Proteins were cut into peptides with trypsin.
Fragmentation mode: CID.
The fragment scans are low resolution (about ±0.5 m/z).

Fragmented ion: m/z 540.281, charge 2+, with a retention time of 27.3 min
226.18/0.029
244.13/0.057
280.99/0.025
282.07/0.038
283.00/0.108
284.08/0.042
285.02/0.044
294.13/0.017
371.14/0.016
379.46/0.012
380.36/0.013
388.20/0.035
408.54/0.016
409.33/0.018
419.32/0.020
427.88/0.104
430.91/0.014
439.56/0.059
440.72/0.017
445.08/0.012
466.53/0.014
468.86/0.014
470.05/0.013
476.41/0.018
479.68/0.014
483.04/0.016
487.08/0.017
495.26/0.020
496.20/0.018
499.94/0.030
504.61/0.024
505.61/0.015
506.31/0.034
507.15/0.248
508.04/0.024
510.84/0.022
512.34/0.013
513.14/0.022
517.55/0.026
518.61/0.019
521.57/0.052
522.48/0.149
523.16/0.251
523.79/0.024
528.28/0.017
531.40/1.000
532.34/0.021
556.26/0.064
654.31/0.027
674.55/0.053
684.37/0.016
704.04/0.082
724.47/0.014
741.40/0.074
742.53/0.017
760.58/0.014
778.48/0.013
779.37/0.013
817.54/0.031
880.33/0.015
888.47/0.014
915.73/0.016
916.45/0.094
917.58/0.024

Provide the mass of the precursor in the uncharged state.
Applying (m/z − 1.00728) × 2 yields 1078.547 Da.

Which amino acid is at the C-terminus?
Residue: lysine (K).

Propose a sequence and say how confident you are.
#1 QPLGQM[Oxidation]YVK - confident

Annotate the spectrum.
556.26 is y4, 741.40 is y6, 427.88 is y7^2, 226.18 is b2, 506.31 is b5-H2O, 507.15 is b5-NH3, 654.31 is b6-NH3, 916.45 is b8-NH3, 531.40 is precursor-H2O^2, 508.04 is b5-NH3 13C, 742.53 is y6 13C, 917.58 is b8-NH3 13C